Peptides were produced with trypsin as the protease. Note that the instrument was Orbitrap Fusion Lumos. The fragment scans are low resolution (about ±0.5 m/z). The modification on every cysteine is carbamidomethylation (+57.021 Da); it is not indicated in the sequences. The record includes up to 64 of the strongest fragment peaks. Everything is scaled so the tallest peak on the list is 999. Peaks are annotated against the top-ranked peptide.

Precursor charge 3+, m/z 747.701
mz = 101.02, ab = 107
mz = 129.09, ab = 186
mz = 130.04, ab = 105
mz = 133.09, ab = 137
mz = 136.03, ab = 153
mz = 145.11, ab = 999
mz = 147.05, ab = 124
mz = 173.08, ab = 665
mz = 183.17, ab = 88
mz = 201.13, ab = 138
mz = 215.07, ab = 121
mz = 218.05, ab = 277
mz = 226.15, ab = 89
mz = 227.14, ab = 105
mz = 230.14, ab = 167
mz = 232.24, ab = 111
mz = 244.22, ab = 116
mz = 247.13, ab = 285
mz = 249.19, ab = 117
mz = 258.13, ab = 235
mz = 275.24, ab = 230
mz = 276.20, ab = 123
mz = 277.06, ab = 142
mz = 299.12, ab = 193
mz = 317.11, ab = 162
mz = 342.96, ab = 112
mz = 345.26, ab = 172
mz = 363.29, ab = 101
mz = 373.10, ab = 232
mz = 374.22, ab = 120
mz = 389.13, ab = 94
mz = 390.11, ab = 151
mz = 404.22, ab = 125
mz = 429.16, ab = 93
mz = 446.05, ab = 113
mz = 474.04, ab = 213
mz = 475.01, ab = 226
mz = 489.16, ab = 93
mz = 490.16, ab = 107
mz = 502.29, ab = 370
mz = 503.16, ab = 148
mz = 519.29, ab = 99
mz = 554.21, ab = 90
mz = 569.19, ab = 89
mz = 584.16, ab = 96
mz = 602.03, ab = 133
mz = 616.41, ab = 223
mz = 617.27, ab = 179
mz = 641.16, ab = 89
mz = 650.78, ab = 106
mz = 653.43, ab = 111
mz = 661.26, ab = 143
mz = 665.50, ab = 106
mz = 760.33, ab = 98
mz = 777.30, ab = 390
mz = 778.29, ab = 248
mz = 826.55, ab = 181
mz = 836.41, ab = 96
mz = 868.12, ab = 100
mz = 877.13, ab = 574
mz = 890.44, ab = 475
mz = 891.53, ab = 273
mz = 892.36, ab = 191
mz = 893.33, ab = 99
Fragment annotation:
* 136.03 = immonium Y
* 145.11 = a2
* 147.05 = y1
* 173.08 = b2
* 230.14 = b3
* 258.13 = y2-NH3
* 275.24 = y2
* 390.11 = b4
* 489.16 = b5
* 502.29 = y4
* 503.16 = y4 isotope
* 760.33 = y6-NH3 or y12-H2O 2+
* 777.30 = y6
* 778.29 = y6 isotope
* 826.55 = y14 2+
* 877.13 = y15 2+
* 890.44 = y7
* 891.53 = y7 isotope
Potential peptides:
- TAGCVTGGEEIYLLCDKVQK: 99%
Mods: only the fixed ones | Calculated mass: 2240.0817 Da | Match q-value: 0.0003